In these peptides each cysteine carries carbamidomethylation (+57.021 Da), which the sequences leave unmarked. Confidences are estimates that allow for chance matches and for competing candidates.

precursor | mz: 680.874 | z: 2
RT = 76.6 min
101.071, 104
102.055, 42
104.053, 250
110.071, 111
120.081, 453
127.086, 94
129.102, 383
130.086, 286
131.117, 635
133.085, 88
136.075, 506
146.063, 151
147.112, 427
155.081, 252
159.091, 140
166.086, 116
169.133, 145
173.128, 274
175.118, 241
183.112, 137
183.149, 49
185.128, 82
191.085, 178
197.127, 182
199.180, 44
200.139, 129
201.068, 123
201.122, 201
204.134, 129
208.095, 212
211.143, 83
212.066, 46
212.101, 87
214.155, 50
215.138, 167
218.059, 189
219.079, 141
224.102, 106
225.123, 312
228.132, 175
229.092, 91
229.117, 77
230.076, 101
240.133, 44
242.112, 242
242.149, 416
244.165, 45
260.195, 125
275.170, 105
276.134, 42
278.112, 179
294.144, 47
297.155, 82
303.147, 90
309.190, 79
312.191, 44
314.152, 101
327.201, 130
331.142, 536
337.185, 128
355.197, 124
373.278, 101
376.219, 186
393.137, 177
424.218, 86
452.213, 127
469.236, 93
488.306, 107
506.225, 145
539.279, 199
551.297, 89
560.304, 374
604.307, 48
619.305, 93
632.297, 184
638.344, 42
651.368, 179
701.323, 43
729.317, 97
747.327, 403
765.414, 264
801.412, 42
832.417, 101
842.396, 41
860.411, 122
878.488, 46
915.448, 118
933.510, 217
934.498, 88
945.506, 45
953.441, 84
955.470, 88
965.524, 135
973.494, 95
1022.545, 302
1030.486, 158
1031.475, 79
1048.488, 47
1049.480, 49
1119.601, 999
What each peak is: 101.071: imm Q | 129.102: y1-H2O | 130.086: y1-NH3 | 136.075: imm Y | 147.112: y1 | 214.155: a2 | 224.102: internal PGS-H2O | 225.123: b2-NH3 | 242.112: internal PGS | 242.149: b2 | 260.195: y2 | 355.197: internal PGSI | 373.278: y3 | 393.137: internal NYD | 469.236: internal PGSIN | 488.306: y4 | 506.225: internal INYD | 551.297: y10-H2O²⁺ | 560.304: y10²⁺ | 632.297: internal PGSINY | 651.368: y5 | 765.414: y6 | 878.488: y7 | 965.524: y8 | 1022.545: y9 | 1119.601: y10
Putative peptide: IQPGSINYDLLK
Match probability: 99%
Theoretical neutral mass: 1359.7398 Da | Intensity explained: 39% | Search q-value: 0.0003 | Source protein: Plastin-2 (LCP1, P13796) | Position in protein: 559-570 | Protein's organism: Homo sapiens | Observed mass: 1359.733 Da | Peptide ends: one end was not made by the enzyme

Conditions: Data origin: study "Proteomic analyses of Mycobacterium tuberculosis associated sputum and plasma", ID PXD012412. The study covers Mycobacterium tuberculosis and Homo sapiens. Conditions of this sample: extract: FASP tryptic digest. Enzymatic digestion was performed using trypsin. Tandem mass spectra were obtained on Q Exactive by means of HCD fragmentation.